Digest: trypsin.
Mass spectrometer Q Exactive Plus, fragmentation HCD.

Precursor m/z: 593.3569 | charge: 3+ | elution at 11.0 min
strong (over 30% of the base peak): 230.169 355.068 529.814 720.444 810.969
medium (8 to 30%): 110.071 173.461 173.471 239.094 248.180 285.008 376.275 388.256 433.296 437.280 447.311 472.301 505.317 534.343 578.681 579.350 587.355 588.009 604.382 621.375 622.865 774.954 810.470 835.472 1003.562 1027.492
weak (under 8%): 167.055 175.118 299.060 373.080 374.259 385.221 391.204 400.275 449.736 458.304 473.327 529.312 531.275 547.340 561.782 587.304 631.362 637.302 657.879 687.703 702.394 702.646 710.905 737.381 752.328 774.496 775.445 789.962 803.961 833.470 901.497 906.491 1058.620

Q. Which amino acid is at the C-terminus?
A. Lysine, i.e. K.

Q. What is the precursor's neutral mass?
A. Taking the proton mass 1.00728 off the m/z and then multiplying by 3 gives 1777.049 Da.

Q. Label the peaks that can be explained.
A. intact tag at 230.169 | y1 at 376.275 | b3^2 at 388.256 | y2 at 447.311 | b5^2 at 472.301 | b6^2 at 529.814 | y3 at 534.343 | b7^2 at 579.350 | prec-H2O^3 at 587.355 | y4 at 621.375 | b8^2 at 622.865 | y5 at 720.444 | y6 at 835.472 | y8 at 1003.562 | b6 at 1058.620

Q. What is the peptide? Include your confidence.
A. [TMT6plex]-SK[TMT6plex]TPADVSSAK[TMT6plex], probability 99%

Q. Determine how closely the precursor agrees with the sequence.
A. -3.7 ppm, based on a calculated m/z of 593.3591.

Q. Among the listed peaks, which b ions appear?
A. b3, b5, b6, b7 and b8.

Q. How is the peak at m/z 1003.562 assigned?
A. The annotation at m/z 1003.562 is y8, which stands for the last 8 residues (PADVSSAK), charge 1+.

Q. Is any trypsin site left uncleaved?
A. The peptide has 1, after K2.